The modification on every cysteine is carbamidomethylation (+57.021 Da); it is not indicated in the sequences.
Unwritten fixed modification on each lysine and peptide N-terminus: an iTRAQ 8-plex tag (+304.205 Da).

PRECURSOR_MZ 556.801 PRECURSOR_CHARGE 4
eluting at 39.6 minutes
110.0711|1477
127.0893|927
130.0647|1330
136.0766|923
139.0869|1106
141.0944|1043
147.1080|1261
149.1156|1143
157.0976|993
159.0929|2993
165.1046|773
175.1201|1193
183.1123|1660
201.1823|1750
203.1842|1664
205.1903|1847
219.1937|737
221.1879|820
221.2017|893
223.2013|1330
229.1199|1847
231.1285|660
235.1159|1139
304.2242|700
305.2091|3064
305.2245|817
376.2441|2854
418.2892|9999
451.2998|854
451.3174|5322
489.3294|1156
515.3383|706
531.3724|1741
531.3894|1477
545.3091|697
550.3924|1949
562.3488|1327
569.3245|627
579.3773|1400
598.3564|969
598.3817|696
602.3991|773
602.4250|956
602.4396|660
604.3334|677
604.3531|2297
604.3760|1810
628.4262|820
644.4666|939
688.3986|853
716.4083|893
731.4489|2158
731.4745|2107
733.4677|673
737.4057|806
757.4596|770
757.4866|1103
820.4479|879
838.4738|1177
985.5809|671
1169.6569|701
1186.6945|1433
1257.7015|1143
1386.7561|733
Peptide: ALDFSEAPSFTRPLVNR [0.99]
Chemical formula: C93[13C]7H158N27[15N]O29
Cleavages seen: 9 of 16
From protein: Myosin binding protein C3 (MYBPC3, A0ABI7YZK1)
Protein's organism: Felis catus
Peaks accounted for: cleaved tag 305.21; b1 376.24; b3 604.35; y1 175.12; b5 838.47; b2 489.33; y11 1257.70; y5 598.36; b5-H2O 820.45; y13^2 737.41; y12 1386.76; y10-NH3 1169.66; y9^2 545.31

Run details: Origin (species): Felis catus. Sample details: time: 7 days post-infection. Cleavage enzyme: trypsin. Recorded on TripleTOF 5600.